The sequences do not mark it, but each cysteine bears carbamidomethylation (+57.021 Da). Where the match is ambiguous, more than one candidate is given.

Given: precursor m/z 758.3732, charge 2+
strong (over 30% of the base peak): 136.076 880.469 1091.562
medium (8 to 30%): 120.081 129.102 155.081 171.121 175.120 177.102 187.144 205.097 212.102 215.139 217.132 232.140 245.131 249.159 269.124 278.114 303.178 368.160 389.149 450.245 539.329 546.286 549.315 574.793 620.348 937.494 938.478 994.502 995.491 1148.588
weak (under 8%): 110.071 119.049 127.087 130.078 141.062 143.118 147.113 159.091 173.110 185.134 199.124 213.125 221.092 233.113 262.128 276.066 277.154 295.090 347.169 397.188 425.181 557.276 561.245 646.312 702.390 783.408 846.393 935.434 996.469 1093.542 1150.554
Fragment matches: [(175.120, "y1"), (232.140, "y2"), (303.178, "y3"), (450.245, "y4"), (549.315, "y5"), (620.348, "y6"), (783.408, "y7"), (880.469, "y8"), (937.494, "y9"), (994.502, "y10"), (1091.562, "y11"), (546.286, "y11++"), (1148.588, "y12"), (574.793, "y12++"), (205.097, "b2"), (368.160, "b3"), (425.181, "b4"), (561.245, "b6-H2O"), (177.102, "a2"), (397.188, "a4"), (127.087, "int(GP-CO)"), (155.081, "int(GP)"), (212.102, "int(GPG)"), (221.092, "int(YG)"), (269.124, "int(GPGG)"), (120.081, "immonium F"), (136.076, "immonium Y")]
Suggested sequence: GFYGPGGPYAVFAGR
Confidence: very high, 99%
Also possible: none found
Mods: none
Calculated monoisotopic mass: 1514.7306 Da
Bond coverage: 13 of 14
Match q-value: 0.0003
Neutral mass: 1514.732 Da

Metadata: The sample analysed here came from Musa AAB Group. Lyophilized fruit pulp; phenol extraction with ammonium acetate precipitation; 20 µg protein trypsin digested, C18 spin column cleanup; Ultimate 3000 UPLC with Q Exactive Orbitrap; label-free quantification in Progenesis with Mascot search. Sample details: material: fruit pulp; extract: phenol extraction, ammonium acetate precipitation, tryptic digest. Protease for the digest: trypsin. Acquisition was done on Q Exactive.